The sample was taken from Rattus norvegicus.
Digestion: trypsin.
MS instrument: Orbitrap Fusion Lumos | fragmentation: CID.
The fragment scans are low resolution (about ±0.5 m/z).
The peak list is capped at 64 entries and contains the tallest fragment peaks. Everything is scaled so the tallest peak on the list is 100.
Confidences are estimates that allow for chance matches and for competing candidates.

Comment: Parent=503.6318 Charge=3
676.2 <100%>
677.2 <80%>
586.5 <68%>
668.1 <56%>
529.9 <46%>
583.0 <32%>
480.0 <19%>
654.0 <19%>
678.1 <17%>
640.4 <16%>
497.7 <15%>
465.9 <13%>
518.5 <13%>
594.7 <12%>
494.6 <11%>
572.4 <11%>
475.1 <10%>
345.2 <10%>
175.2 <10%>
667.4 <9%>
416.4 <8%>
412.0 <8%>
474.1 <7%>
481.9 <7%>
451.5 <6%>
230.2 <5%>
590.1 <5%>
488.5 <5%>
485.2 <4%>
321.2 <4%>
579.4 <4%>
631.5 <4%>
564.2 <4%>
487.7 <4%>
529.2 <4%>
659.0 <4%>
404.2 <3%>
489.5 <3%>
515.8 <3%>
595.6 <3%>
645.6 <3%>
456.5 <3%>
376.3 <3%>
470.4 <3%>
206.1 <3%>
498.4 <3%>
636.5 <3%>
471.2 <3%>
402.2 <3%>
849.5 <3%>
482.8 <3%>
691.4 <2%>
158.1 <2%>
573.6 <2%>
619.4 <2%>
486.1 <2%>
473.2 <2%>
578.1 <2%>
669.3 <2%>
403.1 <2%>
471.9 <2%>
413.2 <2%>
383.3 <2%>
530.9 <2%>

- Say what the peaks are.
  586.5: b6^2 | 668.1: b7^2 | 529.9: b5^2 | 583.0: y7^2 | 497.7: precursor-18^3 | 465.9: b4^2 | 518.5: y6^2 | 345.2: b1 | 175.2: y1 | 474.1: b2 | 579.4: y4

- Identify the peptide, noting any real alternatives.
  [+229.1629]-DEK[+229.1629]VQLYR, 99%

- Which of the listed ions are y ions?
  y1, y4, y6 and y7.

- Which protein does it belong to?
  Cytochrome c oxidase subunit 4 isoform 1, mitochondrial (Cox4i1, P10888), residues 76 to 83.

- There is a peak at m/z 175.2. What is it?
  The signal at m/z 175.2 corresponds to y1, namely the last residue (R), charge 1+.

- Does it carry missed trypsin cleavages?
  Yes, 1: after K3.